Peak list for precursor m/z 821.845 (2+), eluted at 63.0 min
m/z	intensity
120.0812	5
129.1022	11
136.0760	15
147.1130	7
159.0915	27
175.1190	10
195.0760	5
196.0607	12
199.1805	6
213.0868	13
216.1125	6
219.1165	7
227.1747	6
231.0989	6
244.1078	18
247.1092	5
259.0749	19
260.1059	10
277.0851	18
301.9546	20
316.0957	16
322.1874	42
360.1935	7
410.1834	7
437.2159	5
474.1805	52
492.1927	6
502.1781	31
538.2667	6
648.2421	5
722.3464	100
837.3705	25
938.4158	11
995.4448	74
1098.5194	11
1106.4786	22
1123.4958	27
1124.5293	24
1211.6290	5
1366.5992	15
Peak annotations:
immonium F: 120.0812
immonium W: 159.0915
y(1): 175.1190
b(2)-CH4SO: 213.0868
GW-CO internal: 216.1125
GW internal: 244.1078
b(2)-H2O: 259.0749
b(2): 277.0851
b(3)-H2O: 316.0957
y(2): 322.1874
y(7)-H2O++: 410.1834
y(3): 437.2159
b(4)-H2O: 502.1781
y(4): 538.2667
b(5): 648.2421
y(6): 722.3464
y(7): 837.3705
y(8): 938.4158
y(9): 995.4448
y(10)-NH3: 1106.4786
y(10): 1123.4958
y(12): 1366.5992
Putative peptide: EM[+15.9949]GWQGTDPSTDFR
How sure: almost certain, 99%
Competing matches: -
Modified residues: oxidation on M2
Matched intensity: 70%
Bonds covered: 10 of 13
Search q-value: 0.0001
Measured neutral mass: 1641.675 Da

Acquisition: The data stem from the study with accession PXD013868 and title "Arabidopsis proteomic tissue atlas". organism=Arabidopsis thaliana. Conditions of this sample: strain: Columbia-0; genotype: wild type. The digest was prepared with trypsin. The fragmentation method was HCD, and the measurements were made on Q Exactive HF.